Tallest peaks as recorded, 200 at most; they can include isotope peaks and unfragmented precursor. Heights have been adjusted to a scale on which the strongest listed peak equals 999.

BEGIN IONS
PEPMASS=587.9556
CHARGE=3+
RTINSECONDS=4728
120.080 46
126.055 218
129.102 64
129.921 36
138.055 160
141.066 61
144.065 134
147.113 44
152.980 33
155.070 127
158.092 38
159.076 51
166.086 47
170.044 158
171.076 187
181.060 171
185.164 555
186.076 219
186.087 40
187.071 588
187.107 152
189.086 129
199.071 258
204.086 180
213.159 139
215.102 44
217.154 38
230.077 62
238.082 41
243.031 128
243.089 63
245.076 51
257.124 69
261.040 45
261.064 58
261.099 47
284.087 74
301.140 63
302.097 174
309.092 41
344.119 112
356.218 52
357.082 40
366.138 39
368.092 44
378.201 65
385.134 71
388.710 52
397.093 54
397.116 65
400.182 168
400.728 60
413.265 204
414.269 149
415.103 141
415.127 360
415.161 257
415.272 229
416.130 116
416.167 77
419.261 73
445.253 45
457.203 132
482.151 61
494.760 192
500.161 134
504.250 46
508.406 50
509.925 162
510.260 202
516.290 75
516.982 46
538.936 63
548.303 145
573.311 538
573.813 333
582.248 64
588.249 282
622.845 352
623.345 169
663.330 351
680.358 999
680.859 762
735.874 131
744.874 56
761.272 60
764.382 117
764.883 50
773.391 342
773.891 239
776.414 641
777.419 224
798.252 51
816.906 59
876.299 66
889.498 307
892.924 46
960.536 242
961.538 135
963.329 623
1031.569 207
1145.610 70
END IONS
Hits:
  ESGEDVNAAILDESGKK	almost certain, 99%
Modifications: none
Precursor mass error: +1.2 ppm
Explained intensity: 49%
Source protein: Protein disulfide-isomerase A4 (PDIA4, P13667)
Position in protein: 469-485
Protein's organism: Homo sapiens
Precursor neutral mass: 1760.845 Da
Residues the ladder does not order: S14-K16
Peaks accounted for: 147.113 y1, 419.261 y4, 548.303 y5, 663.330 y6, 776.414 y7, 388.710 y7++, 889.498 y8, 445.253 y8++, 960.536 y9, 1031.569 y10, 516.290 y10++, 1145.610 y11, 573.311 y11++, 622.845 y12++, 680.358 y13++, 744.874 y14++, 773.391 y15++, 816.906 y16++, 129.102 y1-H2O, 735.874 y14-H2O++, 764.382 y15-H2O++, 199.071 b2-H2O, 385.134 b4-H2O, 500.161 b5-H2O, 189.086 a2, 257.124 int NAA, 284.087 int GED-H2O, 302.097 int GED, 400.182 int DVNA, 573.813 y11++ isotope, 623.345 y12++ isotope, 680.859 y13++ isotope, 764.883 y15-H2O++ isotope, 773.891 y15++ isotope, 777.419 y7 isotope, 961.538 y9 isotope

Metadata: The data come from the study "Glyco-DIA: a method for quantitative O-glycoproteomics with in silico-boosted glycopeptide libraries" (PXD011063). Organism of origin: Homo sapiens. Sample details: material: serum; depletion: top 12 abundant proteins depleted; extract: Jacalin lectin enrichment (T/Tn glycopeptides), high-pH fractionated. Proteolysis: trypsin. MS/MS on Orbitrap Fusion, fragmentation by HCD.